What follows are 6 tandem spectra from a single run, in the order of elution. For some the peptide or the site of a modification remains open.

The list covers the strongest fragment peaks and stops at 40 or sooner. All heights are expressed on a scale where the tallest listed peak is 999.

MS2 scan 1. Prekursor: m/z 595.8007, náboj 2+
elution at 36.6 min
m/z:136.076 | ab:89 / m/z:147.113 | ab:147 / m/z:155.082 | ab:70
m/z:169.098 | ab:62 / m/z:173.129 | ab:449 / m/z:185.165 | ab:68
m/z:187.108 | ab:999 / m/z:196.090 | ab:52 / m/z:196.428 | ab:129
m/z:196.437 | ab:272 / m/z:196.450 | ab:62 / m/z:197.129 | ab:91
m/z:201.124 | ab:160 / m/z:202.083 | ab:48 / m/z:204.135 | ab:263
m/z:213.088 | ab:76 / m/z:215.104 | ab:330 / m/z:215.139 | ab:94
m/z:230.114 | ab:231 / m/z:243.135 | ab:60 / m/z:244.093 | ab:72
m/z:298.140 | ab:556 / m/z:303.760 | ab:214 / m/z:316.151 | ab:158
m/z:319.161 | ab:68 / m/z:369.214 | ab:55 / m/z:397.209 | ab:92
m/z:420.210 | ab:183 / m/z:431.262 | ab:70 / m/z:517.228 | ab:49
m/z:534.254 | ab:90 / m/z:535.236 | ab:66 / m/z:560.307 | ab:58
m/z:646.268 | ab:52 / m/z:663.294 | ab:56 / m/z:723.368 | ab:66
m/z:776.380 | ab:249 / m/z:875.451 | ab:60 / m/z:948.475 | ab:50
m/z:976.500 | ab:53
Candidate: DVTVLQN[Deamidated]TDGK
Confidence: 0.90
Competing matches: DVTVLQ[Deamidated]NTDGK, probability 0.10
The doubt is over which residue is modified.
Residues the ladder does not order: D1-V2
Fragment annotation, assuming the first:
m/z:136.076 | ab:89 | label:? / m/z:147.113 | ab:147 | label:y1 / m/z:155.082 | ab:70 | label:?
m/z:169.098 | ab:62 | label:? / m/z:173.129 | ab:449 | label:int. VT-CO / m/z:185.165 | ab:68 | label:?
m/z:187.108 | ab:999 | label:a2 / m/z:196.090 | ab:52 | label:? / m/z:196.428 | ab:129 | label:?
m/z:196.437 | ab:272 | label:? / m/z:196.450 | ab:62 | label:? / m/z:197.129 | ab:91 | label:?
m/z:201.124 | ab:160 | label:int. VT / m/z:202.083 | ab:48 | label:? / m/z:204.135 | ab:263 | label:y2
m/z:213.088 | ab:76 | label:? / m/z:215.104 | ab:330 | label:b2 / m/z:215.139 | ab:94 | label:?
m/z:230.114 | ab:231 | label:? / m/z:243.135 | ab:60 | label:? / m/z:244.093 | ab:72 | label:int. QN[Deamidated]
m/z:298.140 | ab:556 | label:b3-H2O / m/z:303.760 | ab:214 | label:? / m/z:316.151 | ab:158 | label:b3
m/z:319.161 | ab:68 | label:y3 / m/z:369.214 | ab:55 | label:? / m/z:397.209 | ab:92 | label:b4-H2O
m/z:420.210 | ab:183 | label:y4 / m/z:431.262 | ab:70 | label:? / m/z:517.228 | ab:49 | label:y5-H2O
m/z:534.254 | ab:90 | label:? / m/z:535.236 | ab:66 | label:y5 / m/z:560.307 | ab:58 | label:?
m/z:646.268 | ab:52 | label:y6-NH3 / m/z:663.294 | ab:56 | label:y6 / m/z:723.368 | ab:66 | label:?
m/z:776.380 | ab:249 | label:y7 / m/z:875.451 | ab:60 | label:y8 / m/z:948.475 | ab:50 | label:?
m/z:976.500 | ab:53 | label:y9

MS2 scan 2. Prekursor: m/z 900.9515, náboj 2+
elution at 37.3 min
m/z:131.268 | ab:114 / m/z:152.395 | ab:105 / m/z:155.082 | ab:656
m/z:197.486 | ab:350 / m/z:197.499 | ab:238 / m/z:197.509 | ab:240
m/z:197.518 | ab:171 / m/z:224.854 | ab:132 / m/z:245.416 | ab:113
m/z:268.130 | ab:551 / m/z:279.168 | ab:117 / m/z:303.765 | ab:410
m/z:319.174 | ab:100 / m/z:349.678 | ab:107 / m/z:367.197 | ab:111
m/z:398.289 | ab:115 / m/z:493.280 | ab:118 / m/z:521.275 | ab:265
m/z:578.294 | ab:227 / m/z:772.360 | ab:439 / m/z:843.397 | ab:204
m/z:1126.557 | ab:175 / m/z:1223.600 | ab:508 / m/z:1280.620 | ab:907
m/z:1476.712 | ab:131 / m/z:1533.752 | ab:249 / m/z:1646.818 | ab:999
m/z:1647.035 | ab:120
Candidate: GPP[Oxidation]GPVGPP[Oxidation]GLAGPP[Oxidation]GESGR
Confidence: 0.35
Fragment annotation:
m/z:131.268 | ab:114 | label:? / m/z:152.395 | ab:105 | label:? / m/z:155.082 | ab:656 | label:b2
m/z:197.486 | ab:350 | label:? / m/z:197.499 | ab:238 | label:? / m/z:197.509 | ab:240 | label:?
m/z:197.518 | ab:171 | label:? / m/z:224.854 | ab:132 | label:? / m/z:245.416 | ab:113 | label:?
m/z:268.130 | ab:551 | label:b3 / m/z:279.168 | ab:117 | label:? / m/z:303.765 | ab:410 | label:?
m/z:319.174 | ab:100 | label:y3 / m/z:349.678 | ab:107 | label:? / m/z:367.197 | ab:111 | label:int. P[Oxidation]GPV
m/z:398.289 | ab:115 | label:? / m/z:493.280 | ab:118 | label:a6 / m/z:521.275 | ab:265 | label:b6
m/z:578.294 | ab:227 | label:b7 / m/z:772.360 | ab:439 | label:y8 / m/z:843.397 | ab:204 | label:y9
m/z:1126.557 | ab:175 | label:y12 / m/z:1223.600 | ab:508 | label:y13 / m/z:1280.620 | ab:907 | label:y14
m/z:1476.712 | ab:131 | label:? / m/z:1533.752 | ab:249 | label:y17 / m/z:1646.818 | ab:999 | label:y18
m/z:1647.035 | ab:120 | label:?

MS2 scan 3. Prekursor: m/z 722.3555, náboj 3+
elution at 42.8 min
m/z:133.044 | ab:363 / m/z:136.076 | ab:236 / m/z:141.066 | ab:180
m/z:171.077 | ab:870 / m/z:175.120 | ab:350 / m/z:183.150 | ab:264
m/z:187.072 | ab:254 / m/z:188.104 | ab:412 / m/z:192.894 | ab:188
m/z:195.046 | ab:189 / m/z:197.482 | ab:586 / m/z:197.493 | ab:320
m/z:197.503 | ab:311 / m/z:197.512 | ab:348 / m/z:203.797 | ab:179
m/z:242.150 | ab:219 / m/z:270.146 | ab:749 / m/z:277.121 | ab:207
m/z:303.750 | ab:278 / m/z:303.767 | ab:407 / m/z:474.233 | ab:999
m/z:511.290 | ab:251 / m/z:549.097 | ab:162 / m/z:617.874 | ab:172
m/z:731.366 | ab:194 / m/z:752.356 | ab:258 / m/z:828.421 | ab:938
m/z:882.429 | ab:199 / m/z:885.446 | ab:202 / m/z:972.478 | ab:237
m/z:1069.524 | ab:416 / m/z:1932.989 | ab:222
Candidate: GEP[Oxidation]GVLGAP[Oxidation]GTAGPSGPSGLP[Oxidation]GER
Confidence: 0.40
Fragment annotation:
m/z:133.044 | ab:363 | label:? / m/z:136.076 | ab:236 | label:? / m/z:141.066 | ab:180 | label:?
m/z:171.077 | ab:870 | label:? / m/z:175.120 | ab:350 | label:y1 / m/z:183.150 | ab:264 | label:?
m/z:187.072 | ab:254 | label:b2 / m/z:188.104 | ab:412 | label:? / m/z:192.894 | ab:188 | label:?
m/z:195.046 | ab:189 | label:? / m/z:197.482 | ab:586 | label:? / m/z:197.493 | ab:320 | label:?
m/z:197.503 | ab:311 | label:? / m/z:197.512 | ab:348 | label:? / m/z:203.797 | ab:179 | label:?
m/z:242.150 | ab:219 | label:int. LGA / m/z:270.146 | ab:749 | label:int. P[Oxidation]GV / m/z:277.121 | ab:207 | label:?
m/z:303.750 | ab:278 | label:? / m/z:303.767 | ab:407 | label:? / m/z:474.233 | ab:999 | label:y4
m/z:511.290 | ab:251 | label:int. P[Oxidation]GVLGA / m/z:549.097 | ab:162 | label:? / m/z:617.874 | ab:172 | label:?
m/z:731.366 | ab:194 | label:y7 / m/z:752.356 | ab:258 | label:? / m/z:828.421 | ab:938 | label:y8
m/z:882.429 | ab:199 | label:? / m/z:885.446 | ab:202 | label:y9 / m/z:972.478 | ab:237 | label:y10
m/z:1069.524 | ab:416 | label:y11 / m/z:1932.989 | ab:222 | label:?

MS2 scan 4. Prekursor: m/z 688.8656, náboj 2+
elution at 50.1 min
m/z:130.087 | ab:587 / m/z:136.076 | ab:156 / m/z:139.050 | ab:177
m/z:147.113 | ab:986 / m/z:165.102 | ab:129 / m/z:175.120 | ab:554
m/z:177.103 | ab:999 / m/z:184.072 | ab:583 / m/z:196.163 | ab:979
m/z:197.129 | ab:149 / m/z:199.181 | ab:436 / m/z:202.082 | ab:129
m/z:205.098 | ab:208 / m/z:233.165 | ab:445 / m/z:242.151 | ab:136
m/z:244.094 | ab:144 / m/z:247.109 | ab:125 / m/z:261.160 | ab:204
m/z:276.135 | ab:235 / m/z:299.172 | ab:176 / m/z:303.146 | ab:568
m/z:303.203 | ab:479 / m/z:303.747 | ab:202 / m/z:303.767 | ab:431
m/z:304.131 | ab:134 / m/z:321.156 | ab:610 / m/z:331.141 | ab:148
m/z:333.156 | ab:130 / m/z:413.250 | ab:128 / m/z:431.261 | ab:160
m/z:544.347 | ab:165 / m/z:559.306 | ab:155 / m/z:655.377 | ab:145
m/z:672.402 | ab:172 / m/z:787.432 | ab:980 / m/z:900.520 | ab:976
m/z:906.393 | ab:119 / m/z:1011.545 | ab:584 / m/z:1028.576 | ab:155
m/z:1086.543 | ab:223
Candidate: GSGFQLN[Deamidated]QLQGVK
Confidence: 0.98
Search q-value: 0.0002
Residues the ladder does not order: G1-G3, G11-V12
Fragment annotation:
m/z:130.087 | ab:587 | label:y1-NH3 / m/z:136.076 | ab:156 | label:? / m/z:139.050 | ab:177 | label:?
m/z:147.113 | ab:986 | label:y1 / m/z:165.102 | ab:129 | label:? / m/z:175.120 | ab:554 | label:?
m/z:177.103 | ab:999 | label:int. GF-CO / m/z:184.072 | ab:583 | label:b3-H2O / m/z:196.163 | ab:979 | label:?
m/z:197.129 | ab:149 | label:? / m/z:199.181 | ab:436 | label:? / m/z:202.082 | ab:129 | label:b3
m/z:205.098 | ab:208 | label:int. GF / m/z:233.165 | ab:445 | label:? / m/z:242.151 | ab:136 | label:int. QL
m/z:244.094 | ab:144 | label:int. N[Deamidated]Q / m/z:247.109 | ab:125 | label:? / m/z:261.160 | ab:204 | label:?
m/z:276.135 | ab:235 | label:int. FQ / m/z:299.172 | ab:176 | label:int. LQG / m/z:303.146 | ab:568 | label:?
m/z:303.203 | ab:479 | label:y3 / m/z:303.747 | ab:202 | label:? / m/z:303.767 | ab:431 | label:?
m/z:304.131 | ab:134 | label:? / m/z:321.156 | ab:610 | label:? / m/z:331.141 | ab:148 | label:b4-H2O
m/z:333.156 | ab:130 | label:int. GFQ / m/z:413.250 | ab:128 | label:y4-H2O / m/z:431.261 | ab:160 | label:y4
m/z:544.347 | ab:165 | label:y5 / m/z:559.306 | ab:155 | label:? / m/z:655.377 | ab:145 | label:y6-NH3
m/z:672.402 | ab:172 | label:y6 / m/z:787.432 | ab:980 | label:y7 / m/z:900.520 | ab:976 | label:y8
m/z:906.393 | ab:119 | label:? / m/z:1011.545 | ab:584 | label:y9-NH3 / m/z:1028.576 | ab:155 | label:y9
m/z:1086.543 | ab:223 | label:?

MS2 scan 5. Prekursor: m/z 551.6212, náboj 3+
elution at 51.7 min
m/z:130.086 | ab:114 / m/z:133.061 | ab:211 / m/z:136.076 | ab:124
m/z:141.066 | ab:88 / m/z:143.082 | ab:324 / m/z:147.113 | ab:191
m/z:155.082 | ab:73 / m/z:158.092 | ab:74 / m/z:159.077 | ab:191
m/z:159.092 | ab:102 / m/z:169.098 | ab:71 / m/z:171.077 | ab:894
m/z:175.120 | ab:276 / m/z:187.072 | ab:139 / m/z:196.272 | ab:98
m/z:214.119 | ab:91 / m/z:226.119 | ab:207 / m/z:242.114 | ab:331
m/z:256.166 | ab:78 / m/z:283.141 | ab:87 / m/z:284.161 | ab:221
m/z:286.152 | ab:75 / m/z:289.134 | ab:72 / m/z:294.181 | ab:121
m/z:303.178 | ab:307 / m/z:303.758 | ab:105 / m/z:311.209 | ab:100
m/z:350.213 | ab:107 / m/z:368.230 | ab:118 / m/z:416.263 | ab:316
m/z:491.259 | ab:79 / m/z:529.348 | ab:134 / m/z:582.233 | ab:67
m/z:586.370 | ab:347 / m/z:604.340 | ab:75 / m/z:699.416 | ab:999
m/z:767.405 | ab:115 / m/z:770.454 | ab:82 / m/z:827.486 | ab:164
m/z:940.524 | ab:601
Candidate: GEMGPAGIP[Oxidation]GAP[Oxidation]GLIGAR
Confidence: 0.75
Fragment annotation:
m/z:130.086 | ab:114 | label:? / m/z:133.061 | ab:211 | label:? / m/z:136.076 | ab:124 | label:?
m/z:141.066 | ab:88 | label:? / m/z:143.082 | ab:324 | label:int. P[Oxidation]G-CO / m/z:147.113 | ab:191 | label:?
m/z:155.082 | ab:73 | label:int. GP / m/z:158.092 | ab:74 | label:y1-NH3 / m/z:159.077 | ab:191 | label:a2
m/z:159.092 | ab:102 | label:? / m/z:169.098 | ab:71 | label:int. PA / m/z:171.077 | ab:894 | label:int. P[Oxidation]G
m/z:175.120 | ab:276 | label:y1 / m/z:187.072 | ab:139 | label:b2 / m/z:196.272 | ab:98 | label:?
m/z:214.119 | ab:91 | label:? / m/z:226.119 | ab:207 | label:int. GPA / m/z:242.114 | ab:331 | label:int. P[Oxidation]GA
m/z:256.166 | ab:78 | label:? / m/z:283.141 | ab:87 | label:int. GPAG / m/z:284.161 | ab:221 | label:int. GIP[Oxidation]
m/z:286.152 | ab:75 | label:y3-NH3 / m/z:289.134 | ab:72 | label:? / m/z:294.181 | ab:121 | label:?
m/z:303.178 | ab:307 | label:y3 / m/z:303.758 | ab:105 | label:? / m/z:311.209 | ab:100 | label:?
m/z:350.213 | ab:107 | label:y7++ / m/z:368.230 | ab:118 | label:? / m/z:416.263 | ab:316 | label:y4
m/z:491.259 | ab:79 | label:? / m/z:529.348 | ab:134 | label:y5 / m/z:582.233 | ab:67 | label:b7-H2O
m/z:586.370 | ab:347 | label:y6 / m/z:604.340 | ab:75 | label:? / m/z:699.416 | ab:999 | label:y7
m/z:767.405 | ab:115 | label:? / m/z:770.454 | ab:82 | label:y8 / m/z:827.486 | ab:164 | label:?
m/z:940.524 | ab:601 | label:y10

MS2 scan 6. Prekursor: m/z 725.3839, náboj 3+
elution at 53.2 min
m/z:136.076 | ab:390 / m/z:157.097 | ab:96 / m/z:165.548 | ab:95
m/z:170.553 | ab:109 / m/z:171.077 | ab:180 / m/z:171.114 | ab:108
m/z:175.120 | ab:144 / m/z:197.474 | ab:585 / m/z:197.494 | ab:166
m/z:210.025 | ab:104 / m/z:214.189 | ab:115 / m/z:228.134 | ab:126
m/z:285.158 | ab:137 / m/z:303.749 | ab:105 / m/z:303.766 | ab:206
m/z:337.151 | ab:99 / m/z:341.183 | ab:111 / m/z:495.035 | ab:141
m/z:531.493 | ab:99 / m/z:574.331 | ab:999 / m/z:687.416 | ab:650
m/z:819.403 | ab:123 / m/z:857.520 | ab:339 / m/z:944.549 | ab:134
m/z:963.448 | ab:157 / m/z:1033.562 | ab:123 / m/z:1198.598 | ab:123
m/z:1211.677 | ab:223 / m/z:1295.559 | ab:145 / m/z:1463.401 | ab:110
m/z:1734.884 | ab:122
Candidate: GSP[Oxidation]GPQGPP[Oxidation]GVP[Oxidation]GPSGLIGITGAR
Confidence: 0.30
Fragment annotation:
m/z:136.076 | ab:390 | label:? / m/z:157.097 | ab:96 | label:int. GV / m/z:165.548 | ab:95 | label:?
m/z:170.553 | ab:109 | label:? / m/z:171.077 | ab:180 | label:int. P[Oxidation]G / m/z:171.114 | ab:108 | label:int. GL
m/z:175.120 | ab:144 | label:y1 / m/z:197.474 | ab:585 | label:? / m/z:197.494 | ab:166 | label:?
m/z:210.025 | ab:104 | label:? / m/z:214.189 | ab:115 | label:? / m/z:228.134 | ab:126 | label:?
m/z:285.158 | ab:137 | label:? / m/z:303.749 | ab:105 | label:? / m/z:303.766 | ab:206 | label:?
m/z:337.151 | ab:99 | label:? / m/z:341.183 | ab:111 | label:? / m/z:495.035 | ab:141 | label:?
m/z:531.493 | ab:99 | label:? / m/z:574.331 | ab:999 | label:y6 / m/z:687.416 | ab:650 | label:y7
m/z:819.403 | ab:123 | label:? / m/z:857.520 | ab:339 | label:y9 / m/z:944.549 | ab:134 | label:y10
m/z:963.448 | ab:157 | label:b11 / m/z:1033.562 | ab:123 | label:? / m/z:1198.598 | ab:123 | label:?
m/z:1211.677 | ab:223 | label:y13 / m/z:1295.559 | ab:145 | label:? / m/z:1463.401 | ab:110 | label:?
m/z:1734.884 | ab:122 | label:?

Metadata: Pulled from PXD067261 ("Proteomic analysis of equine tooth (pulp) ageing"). The material is from Equus caballus. The sample: material: dental pulp of cheek tooth; extract: guanidine hydrochloride extract. Digestion enzyme: trypsin. Tandem mass spectra were obtained on Q Exactive HF.